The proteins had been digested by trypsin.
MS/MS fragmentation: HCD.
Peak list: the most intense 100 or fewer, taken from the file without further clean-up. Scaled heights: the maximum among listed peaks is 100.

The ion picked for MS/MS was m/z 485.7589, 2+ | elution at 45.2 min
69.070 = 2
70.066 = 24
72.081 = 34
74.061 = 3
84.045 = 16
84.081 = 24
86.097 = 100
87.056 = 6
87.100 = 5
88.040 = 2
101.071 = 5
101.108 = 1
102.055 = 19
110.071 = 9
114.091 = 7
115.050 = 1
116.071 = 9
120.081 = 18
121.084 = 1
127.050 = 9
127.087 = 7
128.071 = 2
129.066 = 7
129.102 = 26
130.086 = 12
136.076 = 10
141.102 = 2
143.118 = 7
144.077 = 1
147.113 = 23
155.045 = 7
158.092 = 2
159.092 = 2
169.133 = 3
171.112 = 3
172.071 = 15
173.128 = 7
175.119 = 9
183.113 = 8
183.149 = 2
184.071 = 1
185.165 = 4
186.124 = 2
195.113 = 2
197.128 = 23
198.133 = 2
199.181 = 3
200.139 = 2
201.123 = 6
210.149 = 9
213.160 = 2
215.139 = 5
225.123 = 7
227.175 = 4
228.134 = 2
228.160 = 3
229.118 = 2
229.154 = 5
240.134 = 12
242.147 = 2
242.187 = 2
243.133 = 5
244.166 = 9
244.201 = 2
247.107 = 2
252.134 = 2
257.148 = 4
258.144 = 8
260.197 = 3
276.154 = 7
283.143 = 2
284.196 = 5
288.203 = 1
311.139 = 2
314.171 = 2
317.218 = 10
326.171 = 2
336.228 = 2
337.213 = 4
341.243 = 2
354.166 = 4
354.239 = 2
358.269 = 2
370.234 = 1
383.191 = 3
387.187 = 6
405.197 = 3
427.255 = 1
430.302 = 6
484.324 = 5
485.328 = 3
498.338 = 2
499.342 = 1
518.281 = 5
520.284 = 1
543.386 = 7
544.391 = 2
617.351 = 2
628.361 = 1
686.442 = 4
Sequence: (-17.03)-QIEVLEEK
How sure: 0.99
Modifications: cyclisation to pyroglutamate on the N-terminus
Molecular formula: C43H71N9O16
Monoisotopic mass: 969.5019 Da
Intensity explained: 49%
Cleavages seen: 6 of 7
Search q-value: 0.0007
Ions assigned: 72.081 is immonium V | 84.045 is a1 | 84.081 is immonium K-NH3 | 86.097 is immonium L/I | 87.100 is immonium L/I 13C | 101.071 is immonium Q | 101.108 is immonium K | 102.055 is immonium E | 129.102 is y1-H2O | 130.086 is y1-NH3 | 147.113 is y1 | 197.128 is a2 | 198.133 is a2 13C | 225.123 is b2 | 258.144 is y2-H2O | 276.154 is y2 | 326.171 is a3 | 354.166 is b3 | 387.187 is y3-H2O | 405.197 is y3 | 518.281 is y4 | 617.351 is y5